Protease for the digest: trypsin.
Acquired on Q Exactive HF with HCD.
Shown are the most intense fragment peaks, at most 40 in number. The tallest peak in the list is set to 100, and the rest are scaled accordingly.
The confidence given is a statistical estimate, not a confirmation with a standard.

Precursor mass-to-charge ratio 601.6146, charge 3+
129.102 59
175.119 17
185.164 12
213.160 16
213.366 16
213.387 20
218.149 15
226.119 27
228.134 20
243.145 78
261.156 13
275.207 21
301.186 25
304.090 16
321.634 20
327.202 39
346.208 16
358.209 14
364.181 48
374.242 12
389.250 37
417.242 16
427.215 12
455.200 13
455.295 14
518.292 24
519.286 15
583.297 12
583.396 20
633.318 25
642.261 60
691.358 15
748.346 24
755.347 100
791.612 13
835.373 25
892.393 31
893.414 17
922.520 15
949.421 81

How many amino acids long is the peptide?
Residue count: 19.

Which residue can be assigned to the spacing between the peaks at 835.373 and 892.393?
Spacing 57.020 -> glycine (G), residue mass 57.021.

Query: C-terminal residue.
K (lysine).

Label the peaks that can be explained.
129.102 y1-H2O+, 185.164 int(IV-CO), 213.160 int(IV), 218.149 y2+, 321.634 b7++, 327.202 int(IVGG), 346.208 y3+, 417.242 y4+, 518.292 y5+, 633.318 y6+, 642.261 b7+, 748.346 y7+, 755.347 b8+, 835.373 y8+, 892.393 y9+, 893.414 b10-H2O+, 949.421 y10+

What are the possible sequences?
1) TM(+15.99)GHAGAIVGGSDDTAQAK 99%